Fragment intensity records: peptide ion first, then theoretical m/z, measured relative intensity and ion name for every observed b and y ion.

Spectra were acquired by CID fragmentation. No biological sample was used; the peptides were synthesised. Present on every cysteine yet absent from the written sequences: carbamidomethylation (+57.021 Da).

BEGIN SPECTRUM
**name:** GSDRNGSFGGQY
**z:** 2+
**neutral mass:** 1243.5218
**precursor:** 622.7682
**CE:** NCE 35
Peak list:
182.0812, 3 = y1 / 260.0877, 1 = b3 / 294.1302, 1 = b6++ / 310.1397, 7 = y2 /
337.6463, 1 = b7++ / 367.1612, 5 = y3 / 411.1805, 1 = b8++ / 416.1888, 9 = b4 /
424.1827, 14 = y4 / 439.6912, 3 = b9++ / 468.2019, 6 = b10++ / 493.2279, 3 = y9++ /
530.2318, 8 = b5 / 532.2312, 100 = b11++ / 550.7414, 6 = y10++ / 571.2511, 25 = y5 /
587.2532, 12 = b6 / 594.2574, 2 = y11++ / 658.2831, 8 = y6 / 674.2852, 30 = b7 /
715.3046, 6 = y7 / 821.3536, 52 = b8 / 829.3475, 7 = y8 / 878.3751, 26 = b9 /
935.3966, 19 = b10 / 985.4486, 2 = y9 / 1063.4552, 11 = b11 / 1100.4756, 1 = y10
END SPECTRUM

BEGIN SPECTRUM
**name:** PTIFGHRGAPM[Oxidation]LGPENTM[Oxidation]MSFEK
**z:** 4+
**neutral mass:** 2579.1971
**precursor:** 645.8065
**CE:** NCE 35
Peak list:
199.1077, 4 = b2 / 212.1155, 4 = y3++ / 270.4854, 3 = b7+++ / 276.1554, 6 = y2 /
289.4926, 1 = b8+++ / 312.1918, 8 = b3 / 313.1716, 4 = b9+++ / 327.1739, 11 = b6++ /
345.5225, 4 = b10+++ / 394.5343, 24 = b11+++ / 394.6695, 24 = y6++ / 405.2245, 4 = b7++ /
423.2238, 11 = y3 / 432.2290, 7 = b12+++ / 445.1933, 9 = y7++ / 451.2362, 41 = b13+++ /
459.2602, 11 = b4 / 469.2538, 23 = b9++ / 483.5871, 9 = b14+++ / 502.2148, 15 = y8++ /
510.2558, 26 = y4 / 516.2817, 8 = b5 / 526.6013, 62 = b15+++ / 564.6156, 45 = b16+++ /
566.7361, 9 = y9++ / 591.2979, 60 = b11++ / 598.2982, 100 = b17+++ / 615.2625, 41 = y10++ /
653.3406, 5 = b6 / 676.3506, 78 = b13++ / 690.9901, 10 = b19+++ / 700.3152, 7 = y12++ /
707.9886, 8 = y19+++ / 724.8770, 34 = b14++ / 757.0115, 20 = y20+++ / 769.0236, 30 = b21+++ /
788.3317, 48 = y6 / 789.3983, 80 = b15++ / 794.7062, 10 = y21+++ / 809.4417, 9 = b7 /
822.3593, 11 = y14++ / 846.4197, 41 = b16++ / 857.8779, 9 = y15++ / 866.4631, 13 = b8 /
886.3886, 7 = y16++ / 889.3794, 16 = y7 / 896.9436, 28 = b17++ / 937.5002, 3 = b9 /
964.4391, 2 = y17++ / 970.4613, 1 = b18++ / 1003.4223, 9 = y8 / 1034.5530, 3 = b10 /
1061.4794, 2 = y19++ / 1079.4976, 5 = b20++ / 1181.5884, 1 = b11 / 1229.5177, 4 = y10
END SPECTRUM

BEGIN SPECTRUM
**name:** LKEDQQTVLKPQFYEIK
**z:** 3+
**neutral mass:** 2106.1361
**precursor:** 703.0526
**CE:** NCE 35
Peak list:
242.1863, 5 = b2 / 260.1969, 7 = y2 / 350.1892, 1 = y5++ / 371.2289, 5 = b3 /
389.2395, 1 = y3 / 414.2185, 1 = y6++ / 422.2140, 1 = b7++ / 462.7449, 7 = y7++ /
471.7482, 1 = b8++ / 486.2558, 4 = b4 / 526.7924, 4 = y8++ / 528.2902, 1 = b9++ /
552.3028, 2 = y4 / 583.3344, 4 = y9++ / 592.3377, 1 = b10++ / 614.3144, 2 = b5 /
632.8687, 6 = y10++ / 640.8641, 1 = b11++ / 683.3925, 7 = y11++ / 742.3730, 2 = b6 /
747.4218, 3 = y12++ / 778.4276, 3 = b13++ / 811.4510, 12 = y13++ / 827.4298, 2 = y6 /
843.4207, 3 = b7 / 859.9592, 1 = b14++ / 868.9645, 18 = y14++ / 924.4805, 79 = b15++ /
924.4825, 79 = y7 / 933.4858, 100 = y15++ / 942.4891, 10 = b8 / 981.0226, 8 = b16++ /
997.5333, 6 = y16++ / 1052.5775, 4 = y8 / 1055.5731, 16 = b9 / 1165.6616, 4 = y9 /
1183.6681, 3 = b10 / 1264.7300, 1 = y10 / 1280.7208, 1 = b11 / 1365.7777, 1 = y11 /
1408.7794, 1 = b12 / 1493.8362, 1 = y12 / 1555.8479, 1 = b13 / 1736.9218, 1 = y14
END SPECTRUM

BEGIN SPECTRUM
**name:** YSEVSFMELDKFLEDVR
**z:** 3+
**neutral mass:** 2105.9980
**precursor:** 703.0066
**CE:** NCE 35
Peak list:
251.1026, 8 = b2 / 274.1874, 15 = y2 / 316.1741, 2 = y5++ / 380.1452, 7 = b3 /
389.2143, 2 = y3 / 453.7558, 1 = y7++ / 479.2137, 8 = b4 / 511.2693, 2 = y8++ /
518.2569, 12 = y4 / 566.2457, 2 = b5 / 567.8113, 4 = y9++ / 631.3409, 13 = y5 /
632.3326, 8 = y10++ / 665.3052, 1 = b11++ / 713.3141, 1 = b6 / 738.8394, 3 = b12++ /
771.3871, 22 = y12++ / 778.4094, 5 = y6 / 795.3815, 3 = b13++ / 814.9031, 88 = y13++ /
844.3546, 1 = b7 / 859.9027, 2 = b14++ / 864.4373, 49 = y14++ / 906.5043, 1 = y7 /
917.4162, 19 = b15++ / 928.9586, 100 = y15++ / 966.9504, 1 = b16++ / 972.4746, 40 = y16++ /
973.3972, 18 = b8 / 1021.5313, 1 = y8 / 1086.4812, 1 = b9 / 1201.5082, 1 = b10 /
1263.6580, 1 = y10 / 1329.6031, 1 = b11 / 1476.6715, 1 = b12 / 1589.7556, 1 = b13
END SPECTRUM

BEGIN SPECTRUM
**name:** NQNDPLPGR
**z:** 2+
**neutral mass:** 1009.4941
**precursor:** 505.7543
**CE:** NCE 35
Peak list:
175.1190, 3 = y1 / 232.1404, 5 = y2 / 243.1088, 25 = b2 / 270.1686, 1 = y5++ /
329.1932, 100 = y3 / 357.1517, 6 = b3 / 384.7036, 1 = y7++ / 442.2773, 4 = y4 /
448.7329, 7 = y8++ / 472.1786, 53 = b4 / 539.3300, 87 = y5 / 569.2314, 5 = b5 /
654.3569, 23 = y6 / 682.3155, 52 = b6 / 768.3999, 62 = y7 / 779.3682, 2 = b7 /
836.3897, 2 = b8 / 896.4584, 1 = y8
END SPECTRUM

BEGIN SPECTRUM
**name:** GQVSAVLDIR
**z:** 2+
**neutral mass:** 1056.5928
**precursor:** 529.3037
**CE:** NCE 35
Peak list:
175.1190, 4 = y1 / 186.0873, 30 = b2 / 285.1557, 25 = b3 / 288.2030, 19 = y2 /
308.1949, 1 = y5++ / 372.1878, 9 = b4 / 387.2294, 1 = y7++ / 403.2299, 32 = y3 /
436.7636, 6 = y8++ / 443.2249, 19 = b5 / 500.7929, 1 = y9++ / 516.3140, 40 = y4 /
542.2933, 14 = b6 / 615.3824, 48 = y5 / 655.3774, 23 = b7 / 686.4196, 22 = y6 /
770.4043, 13 = b8 / 773.4516, 100 = y7 / 872.5200, 57 = y8 / 883.4883, 7 = b9
END SPECTRUM

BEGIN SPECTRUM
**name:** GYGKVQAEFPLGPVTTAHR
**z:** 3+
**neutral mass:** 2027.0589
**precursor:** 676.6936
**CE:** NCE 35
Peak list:
221.0921, 1 = b2 / 253.1421, 1 = b5++ / 278.1135, 1 = b3 / 293.1588, 2 = y5++ /
312.1779, 4 = y2 / 317.1714, 2 = b6++ / 383.2150, 5 = y3 / 391.2194, 22 = y7++ /
406.2085, 3 = b4 / 417.2112, 4 = b8++ / 419.7301, 29 = y8++ / 476.2722, 6 = y9++ /
484.2627, 12 = y4 / 505.2769, 8 = b5 / 524.7985, 100 = y10++ / 539.2719, 18 = b10++ /
585.3104, 29 = y5 / 595.8138, 13 = b11++ / 598.3328, 46 = y11++ / 624.3246, 39 = b12++ /
633.3355, 25 = b6 / 662.8541, 22 = y12++ / 684.3787, 6 = y6 / 698.3726, 13 = y13++ /
704.3726, 11 = b7 / 722.3852, 8 = b14++ / 762.4019, 15 = y14++ / 772.9090, 6 = b15++ /
781.4315, 77 = y7 / 811.9361, 24 = y15++ / 823.4329, 6 = b16++ / 833.4152, 31 = b8 /
838.4530, 59 = y8 / 858.9514, 14 = b17++ / 875.9836, 7 = y16++ / 904.4943, 15 = y17++ /
927.4809, 9 = b18++ / 951.5370, 19 = y9 / 980.4836, 54 = b9 / 1048.5898, 21 = y10 /
1077.5364, 1 = b10 / 1190.6205, 12 = b11 / 1195.6582, 3 = y11 / 1247.6418, 18 = b12 /
1324.7008, 1 = y12 / 1395.7379, 1 = y13 / 1443.7631, 1 = b14
END SPECTRUM

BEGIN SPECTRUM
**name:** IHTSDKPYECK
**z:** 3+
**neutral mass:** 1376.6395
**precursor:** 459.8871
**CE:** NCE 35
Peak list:
126.0788, 1 = b2++ / 147.1128, 1 = y1 / 218.5967, 1 = y3++ / 251.1503, 28 = b2 /
277.6321, 1 = b5++ / 307.1435, 10 = y2 / 341.6796, 1 = b6++ / 348.6547, 20 = y5++ /
352.1979, 3 = b3 / 390.2060, 2 = b7++ / 412.7022, 6 = y6++ / 436.1860, 1 = y3 /
439.2299, 1 = b4 / 470.2157, 1 = y7++ / 471.7376, 1 = b8++ / 513.7317, 8 = y8++ /
536.2589, 8 = b9++ / 554.2569, 5 = b5 / 564.2555, 100 = y9++ / 599.2494, 3 = y4 /
616.2742, 5 = b10++ / 632.7850, 9 = y10++ / 682.3519, 5 = b6 / 696.3021, 10 = y5 /
779.4046, 1 = b7 / 824.3971, 1 = y6 / 939.4241, 1 = y7 / 942.4680, 1 = b8 /
1026.4561, 1 = y8 / 1071.5105, 1 = b9 / 1127.5038, 1 = y9
END SPECTRUM